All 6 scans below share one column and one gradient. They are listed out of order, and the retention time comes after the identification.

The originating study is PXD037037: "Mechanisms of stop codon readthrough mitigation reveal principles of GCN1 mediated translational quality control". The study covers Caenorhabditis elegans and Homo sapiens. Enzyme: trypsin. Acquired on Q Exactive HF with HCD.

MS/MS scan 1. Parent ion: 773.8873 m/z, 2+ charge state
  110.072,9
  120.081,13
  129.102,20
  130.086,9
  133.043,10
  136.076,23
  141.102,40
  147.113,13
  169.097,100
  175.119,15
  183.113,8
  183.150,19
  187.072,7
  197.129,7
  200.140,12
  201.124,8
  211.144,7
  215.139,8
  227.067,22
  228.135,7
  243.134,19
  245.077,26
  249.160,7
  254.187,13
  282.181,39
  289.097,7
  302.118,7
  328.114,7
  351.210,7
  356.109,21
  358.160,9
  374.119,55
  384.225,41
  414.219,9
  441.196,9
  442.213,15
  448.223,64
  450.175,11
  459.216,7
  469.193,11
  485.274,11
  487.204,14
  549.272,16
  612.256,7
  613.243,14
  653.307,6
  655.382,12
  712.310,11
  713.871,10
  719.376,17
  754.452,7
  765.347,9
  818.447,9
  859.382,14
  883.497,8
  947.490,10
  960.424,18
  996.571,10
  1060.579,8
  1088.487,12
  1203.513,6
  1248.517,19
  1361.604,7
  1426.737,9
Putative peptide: EDEIIEVGITPGM(ox)K (99%)
Ion assignments:
  110.072,9 [?]
  120.081,13 [?]
  129.102,20 [y1-18]
  130.086,9 [y1-17]
  133.043,10 [?]
  136.076,23 [?]
  141.102,40 [?]
  147.113,13 [y1]
  169.097,100 [?]
  175.119,15 [?]
  183.113,8 [?]
  183.150,19 [?]
  187.072,7 [?]
  197.129,7 [?]
  200.140,12 [?]
  201.124,8 [?]
  211.144,7 [?]
  215.139,8 [?]
  227.067,22 [b2-18]
  228.135,7 [?]
  243.134,19 [?]
  245.077,26 [b2]
  249.160,7 [?]
  254.187,13 [?]
  282.181,39 [?]
  289.097,7 [?]
  302.118,7 [internal PGM(ox)]
  328.114,7 [?]
  351.210,7 [?]
  356.109,21 [b3-18]
  358.160,9 [internal DEI]
  374.119,55 [b3]
  384.225,41 [y4-64]
  414.219,9 [?]
  441.196,9 [?]
  442.213,15 [?]
  448.223,64 [y4]
  450.175,11 [?]
  459.216,7 [?]
  469.193,11 [b4-18]
  485.274,11 [y5-64]
  487.204,14 [b4]
  549.272,16 [y5]
  612.256,7 [?]
  613.243,14 [?]
  653.307,6 [?]
  655.382,12 [y7-64]
  712.310,11 [?]
  713.871,10 [?]
  719.376,17 [y7]
  754.452,7 [y8-64]
  765.347,9 [?]
  818.447,9 [y8]
  859.382,14 [?]
  883.497,8 [?]
  947.490,10 [y9]
  960.424,18 [?]
  996.571,10 [y10-64]
  1060.579,8 [y10]
  1088.487,12 [?]
  1203.513,6 [?]
  1248.517,19 [?]
  1361.604,7 [?]
  1426.737,9 [?]
tR = 107.6 min

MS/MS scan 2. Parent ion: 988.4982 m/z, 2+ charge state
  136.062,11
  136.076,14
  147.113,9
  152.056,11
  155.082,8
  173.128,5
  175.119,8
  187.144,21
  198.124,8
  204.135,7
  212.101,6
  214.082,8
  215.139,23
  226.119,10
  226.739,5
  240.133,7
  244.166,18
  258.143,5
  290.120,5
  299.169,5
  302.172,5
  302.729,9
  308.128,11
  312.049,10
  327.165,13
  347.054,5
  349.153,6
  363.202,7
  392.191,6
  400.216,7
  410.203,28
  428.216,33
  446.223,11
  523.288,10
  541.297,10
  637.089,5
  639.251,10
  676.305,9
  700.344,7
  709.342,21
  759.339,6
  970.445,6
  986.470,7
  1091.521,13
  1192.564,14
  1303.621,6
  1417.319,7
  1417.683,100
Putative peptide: TLSGSIPQTSTNLEDSTPK (99%)
Ion assignments:
  136.062,11 [?]
  136.076,14 [?]
  147.113,9 [y1]
  152.056,11 [?]
  155.082,8 [?]
  173.128,5 [?]
  175.119,8 [?]
  187.144,21 [a2]
  198.124,8 [internal PQ-28]
  204.135,7 [?]
  212.101,6 [?]
  214.082,8 [?]
  215.139,23 [b2]
  226.119,10 [internal PQ]
  226.739,5 [?]
  240.133,7 [internal LSG-18]
  244.166,18 [y2]
  258.143,5 [internal LSG]
  290.120,5 [?]
  299.169,5 [?]
  302.172,5 [b3]
  302.729,9 [?]
  308.128,11 [?]
  312.049,10 [?]
  327.165,13 [internal PQT]
  347.054,5 [?]
  349.153,6 [?]
  363.202,7 [?]
  392.191,6 [?]
  400.216,7 [?]
  410.203,28 [?]
  428.216,33 [b5-18]
  446.223,11 [b5]
  523.288,10 [?]
  541.297,10 [b6-18]
  637.089,5 [?]
  639.251,10 [?]
  676.305,9 [y6]
  700.344,7 [y13-18^2]
  709.342,21 [y13^2]
  759.339,6 [?]
  970.445,6 [?]
  986.470,7 [y9-18]
  1091.521,13 [y10]
  1192.564,14 [y11]
  1303.621,6 [y12-17]
  1417.319,7 [?]
  1417.683,100 [y13]
tR = 89.5 min

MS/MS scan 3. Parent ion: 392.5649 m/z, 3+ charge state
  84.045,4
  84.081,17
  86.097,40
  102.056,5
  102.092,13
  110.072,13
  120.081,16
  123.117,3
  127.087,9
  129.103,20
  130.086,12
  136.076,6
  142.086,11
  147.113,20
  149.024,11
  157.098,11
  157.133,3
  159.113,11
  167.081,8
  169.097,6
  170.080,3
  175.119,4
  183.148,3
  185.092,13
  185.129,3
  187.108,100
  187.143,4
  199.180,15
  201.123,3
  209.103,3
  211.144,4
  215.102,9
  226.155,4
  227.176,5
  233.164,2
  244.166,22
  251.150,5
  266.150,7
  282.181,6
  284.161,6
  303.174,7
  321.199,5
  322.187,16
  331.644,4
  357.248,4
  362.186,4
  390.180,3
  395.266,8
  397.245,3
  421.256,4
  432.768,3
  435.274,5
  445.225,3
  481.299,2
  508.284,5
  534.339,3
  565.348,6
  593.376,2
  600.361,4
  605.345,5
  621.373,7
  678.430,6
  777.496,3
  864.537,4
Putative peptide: DVPSVIAHLPK (99%)
Ion assignments:
  84.045,4 [?]
  84.081,17 [imm(K-17)]
  86.097,40 [imm(L/I)]
  102.056,5 [?]
  102.092,13 [?]
  110.072,13 [imm(H)]
  120.081,16 [?]
  123.117,3 [?]
  127.087,9 [?]
  129.103,20 [y1-18]
  130.086,12 [y1-17]
  136.076,6 [?]
  142.086,11 [?]
  147.113,20 [y1]
  149.024,11 [?]
  157.098,11 [internal PS-28]
  157.133,3 [internal IA-28]
  159.113,11 [?]
  167.081,8 [internal PS-18]
  169.097,6 [?]
  170.080,3 [?]
  175.119,4 [?]
  183.148,3 [internal LP-28]
  185.092,13 [internal PS]
  185.129,3 [internal IA]
  187.108,100 [a2]
  187.143,4 [?]
  199.180,15 [?]
  201.123,3 [?]
  209.103,3 [internal AH]
  211.144,4 [internal LP]
  215.102,9 [b2]
  226.155,4 [y2-18]
  227.176,5 [?]
  233.164,2 [?]
  244.166,22 [y2]
  251.150,5 [internal HL]
  266.150,7 [?]
  282.181,6 [?]
  284.161,6 [a3]
  303.174,7 [?]
  321.199,5 [y9^3]
  322.187,16 [internal IAH]
  331.644,4 [?]
  357.248,4 [y3]
  362.186,4 [?]
  390.180,3 [?]
  395.266,8 [?]
  397.245,3 [internal PSVI]
  421.256,4 [internal VIAH]
  432.768,3 [y8^2]
  435.274,5 [internal IAHL]
  445.225,3 [?]
  481.299,2 [y9^2]
  508.284,5 [?]
  534.339,3 [?]
  565.348,6 [y5]
  593.376,2 [?]
  600.361,4 [?]
  605.345,5 [internal PSVIAH]
  621.373,7 [?]
  678.430,6 [y6]
  777.496,3 [y7]
  864.537,4 [y8]
tR = 106.4 min

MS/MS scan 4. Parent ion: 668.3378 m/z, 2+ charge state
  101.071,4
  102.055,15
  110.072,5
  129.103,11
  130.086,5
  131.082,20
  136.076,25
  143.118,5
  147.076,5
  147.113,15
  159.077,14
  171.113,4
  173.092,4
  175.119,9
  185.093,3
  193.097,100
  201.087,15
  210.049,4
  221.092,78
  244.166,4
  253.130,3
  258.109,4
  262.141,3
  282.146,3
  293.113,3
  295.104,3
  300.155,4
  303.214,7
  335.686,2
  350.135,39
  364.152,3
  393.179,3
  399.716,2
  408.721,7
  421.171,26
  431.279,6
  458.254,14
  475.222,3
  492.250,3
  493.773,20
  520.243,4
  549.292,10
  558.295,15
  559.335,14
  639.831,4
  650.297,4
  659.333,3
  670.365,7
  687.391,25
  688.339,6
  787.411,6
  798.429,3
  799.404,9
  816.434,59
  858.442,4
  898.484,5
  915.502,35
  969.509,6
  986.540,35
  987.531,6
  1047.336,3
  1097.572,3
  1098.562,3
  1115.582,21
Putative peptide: GYEAVEQQQRK (99%)
Ion assignments:
  101.071,4 [imm(Q)]
  102.055,15 [imm(E)]
  110.072,5 [?]
  129.103,11 [y1-18]
  130.086,5 [y1-17]
  131.082,20 [?]
  136.076,25 [imm(Y)]
  143.118,5 [internal AV-28]
  147.076,5 [?]
  147.113,15 [y1]
  159.077,14 [?]
  171.113,4 [internal AV]
  173.092,4 [internal EA-28]
  175.119,9 [?]
  185.093,3 [?]
  193.097,100 [a2]
  201.087,15 [internal EA]
  210.049,4 [?]
  221.092,78 [b2]
  244.166,4 [?]
  253.130,3 [?]
  258.109,4 [internal EQ]
  262.141,3 [?]
  282.146,3 [internal EAV-18]
  293.113,3 [internal YE]
  295.104,3 [?]
  300.155,4 [internal EAV]
  303.214,7 [y2]
  335.686,2 [y5-17^2]
  350.135,39 [b3]
  364.152,3 [internal YEA]
  393.179,3 [a4]
  399.716,2 [y6-18^2]
  408.721,7 [y6^2]
  421.171,26 [b4]
  431.279,6 [?]
  458.254,14 [y7^2]
  475.222,3 [?]
  492.250,3 [?]
  493.773,20 [y8^2]
  520.243,4 [b5]
  549.292,10 [y9-18^2]
  558.295,15 [y9^2]
  559.335,14 [y4]
  639.831,4 [y10^2]
  650.297,4 [?]
  659.333,3 [parent-18^2]
  670.365,7 [y5-17]
  687.391,25 [y5]
  688.339,6 [?]
  787.411,6 [?]
  798.429,3 [y6-18]
  799.404,9 [y6-17]
  816.434,59 [y6]
  858.442,4 [?]
  898.484,5 [y7-17]
  915.502,35 [y7]
  969.509,6 [y8-17]
  986.540,35 [y8]
  987.531,6 [?]
  1047.336,3 [?]
  1097.572,3 [y9-18]
  1098.562,3 [y9-17]
  1115.582,21 [y9]
tR = 20.1 min

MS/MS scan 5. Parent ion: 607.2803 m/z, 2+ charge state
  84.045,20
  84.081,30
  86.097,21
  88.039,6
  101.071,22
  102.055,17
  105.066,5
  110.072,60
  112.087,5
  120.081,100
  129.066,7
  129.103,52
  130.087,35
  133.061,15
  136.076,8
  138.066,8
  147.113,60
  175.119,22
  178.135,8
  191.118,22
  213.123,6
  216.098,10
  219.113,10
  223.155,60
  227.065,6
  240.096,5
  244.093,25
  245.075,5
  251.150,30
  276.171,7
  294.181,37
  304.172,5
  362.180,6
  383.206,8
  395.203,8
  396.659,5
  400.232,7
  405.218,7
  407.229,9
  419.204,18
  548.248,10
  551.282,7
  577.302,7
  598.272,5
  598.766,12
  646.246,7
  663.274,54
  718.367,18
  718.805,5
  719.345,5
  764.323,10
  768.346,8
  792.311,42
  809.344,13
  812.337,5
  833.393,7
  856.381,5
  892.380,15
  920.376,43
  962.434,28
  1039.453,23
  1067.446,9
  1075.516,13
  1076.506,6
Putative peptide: RFDEDEQFK (99%)
Ion assignments:
  84.045,20 [imm(E-18)]
  84.081,30 [imm(K-17)]
  86.097,21 [?]
  88.039,6 [imm(D)]
  101.071,22 [imm(Q)]
  102.055,17 [imm(E)]
  105.066,5 [?]
  110.072,60 [?]
  112.087,5 [imm(R-17)]
  120.081,100 [imm(F)]
  129.066,7 [?]
  129.103,52 [y1-18]
  130.087,35 [y1-17]
  133.061,15 [?]
  136.076,8 [?]
  138.066,8 [?]
  147.113,60 [y1]
  175.119,22 [?]
  178.135,8 [?]
  191.118,22 [?]
  213.123,6 [?]
  216.098,10 [?]
  219.113,10 [?]
  223.155,60 [?]
  227.065,6 [internal DE-18]
  240.096,5 [?]
  244.093,25 [?]
  245.075,5 [internal DE]
  251.150,30 [?]
  276.171,7 [y2-18]
  294.181,37 [y2]
  304.172,5 [?]
  362.180,6 [?]
  383.206,8 [?]
  395.203,8 [?]
  396.659,5 [b6^2]
  400.232,7 [?]
  405.218,7 [y3-17]
  407.229,9 [?]
  419.204,18 [b3]
  548.248,10 [b4]
  551.282,7 [y4]
  577.302,7 [?]
  598.272,5 [parent-18^2]
  598.766,12 [parent-17^2]
  646.246,7 [b5-17]
  663.274,54 [b5]
  718.367,18 [?]
  718.805,5 [?]
  719.345,5 [?]
  764.323,10 [a6]
  768.346,8 [?]
  792.311,42 [b6]
  809.344,13 [?]
  812.337,5 [?]
  833.393,7 [?]
  856.381,5 [?]
  892.380,15 [a7]
  920.376,43 [b7]
  962.434,28 [?]
  1039.453,23 [a8]
  1067.446,9 [b8]
  1075.516,13 [?]
  1076.506,6 [?]
tR = 40.7 min

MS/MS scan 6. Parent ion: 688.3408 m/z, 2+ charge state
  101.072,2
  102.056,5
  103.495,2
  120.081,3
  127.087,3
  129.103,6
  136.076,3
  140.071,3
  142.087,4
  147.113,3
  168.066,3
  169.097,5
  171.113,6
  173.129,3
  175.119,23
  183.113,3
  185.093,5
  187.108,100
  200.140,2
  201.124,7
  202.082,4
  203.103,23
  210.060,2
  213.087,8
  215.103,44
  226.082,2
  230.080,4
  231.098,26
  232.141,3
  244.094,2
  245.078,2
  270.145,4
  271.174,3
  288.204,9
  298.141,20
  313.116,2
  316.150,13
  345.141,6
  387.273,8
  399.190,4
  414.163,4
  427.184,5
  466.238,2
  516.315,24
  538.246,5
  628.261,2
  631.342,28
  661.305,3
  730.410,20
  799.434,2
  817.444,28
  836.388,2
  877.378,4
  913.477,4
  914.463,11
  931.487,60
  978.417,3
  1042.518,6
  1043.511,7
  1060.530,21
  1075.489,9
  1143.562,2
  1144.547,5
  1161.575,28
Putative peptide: DVTENSVDEVIR (99%)
Ion assignments:
  101.072,2 [?]
  102.056,5 [imm(E)]
  103.495,2 [?]
  120.081,3 [?]
  127.087,3 [?]
  129.103,6 [?]
  136.076,3 [?]
  140.071,3 [?]
  142.087,4 [?]
  147.113,3 [?]
  168.066,3 [?]
  169.097,5 [?]
  171.113,6 [?]
  173.129,3 [internal VT-28]
  175.119,23 [y1]
  183.113,3 [internal VT-18]
  185.093,5 [?]
  187.108,100 [a2]
  200.140,2 [?]
  201.124,7 [internal VT]
  202.082,4 [internal NS]
  203.103,23 [internal TE-28]
  210.060,2 [?]
  213.087,8 [internal TE-18]
  215.103,44 [b2]
  226.082,2 [internal EN-18]
  230.080,4 [?]
  231.098,26 [internal TE]
  232.141,3 [?]
  244.094,2 [internal EN]
  245.078,2 [internal DE]
  270.145,4 [?]
  271.174,3 [y2-17]
  288.204,9 [y2]
  298.141,20 [b3-18]
  313.116,2 [?]
  316.150,13 [b3]
  345.141,6 [internal TEN]
  387.273,8 [y3]
  399.190,4 [?]
  414.163,4 [?]
  427.184,5 [b4-18]
  466.238,2 [?]
  516.315,24 [y4]
  538.246,5 [?]
  628.261,2 [b6-18]
  631.342,28 [y5]
  661.305,3 [?]
  730.410,20 [y6]
  799.434,2 [y7-18]
  817.444,28 [y7]
  836.388,2 [?]
  877.378,4 [?]
  913.477,4 [y8-18]
  914.463,11 [y8-17]
  931.487,60 [y8]
  978.417,3 [?]
  1042.518,6 [y9-18]
  1043.511,7 [y9-17]
  1060.530,21 [y9]
  1075.489,9 [?]
  1143.562,2 [y10-18]
  1144.547,5 [y10-17]
  1161.575,28 [y10]
tR = 88.7 min